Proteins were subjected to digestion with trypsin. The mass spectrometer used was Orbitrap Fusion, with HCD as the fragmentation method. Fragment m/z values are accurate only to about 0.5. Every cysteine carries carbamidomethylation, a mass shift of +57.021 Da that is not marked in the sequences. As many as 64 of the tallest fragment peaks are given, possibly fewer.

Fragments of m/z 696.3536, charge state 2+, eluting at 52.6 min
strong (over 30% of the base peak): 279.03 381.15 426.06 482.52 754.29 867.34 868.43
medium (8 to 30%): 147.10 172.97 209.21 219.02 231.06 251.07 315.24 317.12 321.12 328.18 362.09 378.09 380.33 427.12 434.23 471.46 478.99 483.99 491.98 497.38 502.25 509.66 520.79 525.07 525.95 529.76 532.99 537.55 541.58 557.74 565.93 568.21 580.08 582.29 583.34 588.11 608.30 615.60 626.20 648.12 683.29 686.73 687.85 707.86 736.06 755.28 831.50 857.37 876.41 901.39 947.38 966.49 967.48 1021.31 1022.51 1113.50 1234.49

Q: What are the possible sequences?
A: YDFVLATSNPHK
Probability: 99%

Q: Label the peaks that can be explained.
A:
| m/z | ion |
|---|---|
| 147.10 | y1 |
| 251.07 | a2 |
| 279.03 | b2 |
| 381.15 | y3 |
| 426.06 | b3 |
| 427.12 | b3+i |
| 434.23 | y8(2+) |
| 483.99 | y9(2+) |
| 525.07 | b4 |
| 582.29 | y5 |
| 683.29 | y6 |
| 754.29 | y7 |
| 755.28 | y7+i |
| 867.34 | y8 |
| 868.43 | y8+i |
| 966.49 | y9 |
| 1113.50 | y10 |